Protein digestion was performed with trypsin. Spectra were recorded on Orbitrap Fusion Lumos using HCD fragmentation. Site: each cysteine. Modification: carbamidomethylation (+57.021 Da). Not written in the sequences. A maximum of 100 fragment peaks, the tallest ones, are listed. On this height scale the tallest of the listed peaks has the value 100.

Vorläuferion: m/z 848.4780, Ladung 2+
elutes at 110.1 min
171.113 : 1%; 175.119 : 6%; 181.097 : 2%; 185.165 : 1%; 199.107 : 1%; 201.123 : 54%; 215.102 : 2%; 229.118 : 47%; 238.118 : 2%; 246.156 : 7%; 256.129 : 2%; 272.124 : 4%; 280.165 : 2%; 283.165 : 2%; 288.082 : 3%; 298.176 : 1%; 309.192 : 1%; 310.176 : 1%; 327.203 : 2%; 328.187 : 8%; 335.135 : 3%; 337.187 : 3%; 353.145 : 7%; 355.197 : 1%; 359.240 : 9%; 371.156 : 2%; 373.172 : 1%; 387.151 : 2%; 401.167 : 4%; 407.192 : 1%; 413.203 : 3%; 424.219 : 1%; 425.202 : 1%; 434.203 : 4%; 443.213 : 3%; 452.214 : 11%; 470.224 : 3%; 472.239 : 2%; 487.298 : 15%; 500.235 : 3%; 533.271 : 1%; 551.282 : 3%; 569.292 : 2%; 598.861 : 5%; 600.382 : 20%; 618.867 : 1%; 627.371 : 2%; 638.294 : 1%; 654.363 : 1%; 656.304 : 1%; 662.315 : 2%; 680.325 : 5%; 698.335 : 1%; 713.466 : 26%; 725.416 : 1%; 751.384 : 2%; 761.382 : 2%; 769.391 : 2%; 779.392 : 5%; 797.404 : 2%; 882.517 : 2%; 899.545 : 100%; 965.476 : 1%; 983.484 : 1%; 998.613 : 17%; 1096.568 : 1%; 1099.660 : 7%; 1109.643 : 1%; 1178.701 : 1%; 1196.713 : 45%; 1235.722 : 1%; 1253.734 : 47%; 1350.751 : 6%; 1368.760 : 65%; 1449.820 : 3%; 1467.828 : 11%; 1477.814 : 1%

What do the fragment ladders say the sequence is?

For the precursor at m/z 848.4780 in charge state 2+, the neutral mass is 1694.941 Da.

y ladder as read from the C-terminus, with water plus a proton (19.018) as the base:
y1 175.119: +156.101 = R
y2 246.156: +71.037 = A
y3 359.240: +113.084 = L/I
y4 487.298: +128.058 = Q
y5 600.382: +113.084 = L/I
y6 713.466: +113.084 = L/I
y7 899.545: +186.079 = W
y8 998.613: +99.068 = V
y9 1099.660: +101.047 = T
y10 1196.713: +97.053 = P
y11 1253.734: +57.021 = G
y12 1368.760: +115.026 = D
y13 1467.828: +99.068 = V
Last y ion to whole peptide (MH+): 228.12 = possibly D + L/I, or E + V (order not shown)

The b series is read from the N-terminus and starts from a proton (1.007):
b2 229.118: +228.111 = possibly D + L/I, or E + V, or M + P (order not shown)
b3 328.187: +99.069 = V
b4 443.213: +115.026 = D
b5 500.235: +57.022 = G
b7 698.335: +198.100 = possibly P + T (order not shown)
b8 797.404: +99.069 = V
b9 983.484: +186.080 = W
b10 1096.568: +113.084 = L/I

From these steps alone: [228.111]VDGPTVWLLQLAR. L is written for L/I.

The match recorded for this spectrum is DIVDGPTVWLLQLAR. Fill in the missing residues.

- DI: calculated 228.111, observed 228.111
The peptide's calculated mass is 1694.936 Da.

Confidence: very high
Assigned peaks:
y7	899.545
y12	1368.760
a2	201.123
y11	1253.734
b2	229.118
y10	1196.713
y6	713.466
y5	600.382
y8	998.613
y4	487.298
y13	1467.828
y3	359.240
b3	328.187
y9	1099.660
y2	246.156
y1	175.119
y12-H2O	1350.751
b8-H2O	779.392
b7-H2O	680.325
y10++	598.861
VDG internal	272.124
b5	500.235
b4	443.213
y13-H2O	1449.820
b8	797.404
y11++	627.371
GPT internal	256.129
VD internal	215.102
a5	472.239
GPT-H2O internal	238.118
PTV-H2O internal	280.165
DGPT internal	371.156
y7-NH3	882.517
PT-H2O internal	181.097
b10	1096.568
PT internal	199.107
PTV internal	298.176
b9	983.484
b3-H2O	310.176
b7	698.335
GPTV internal	355.197
y11-H2O	1235.722
y10-H2O	1178.701
y13-H2O++	725.416
PT-CO internal	171.113
b4-H2O	425.202
b9-H2O	965.476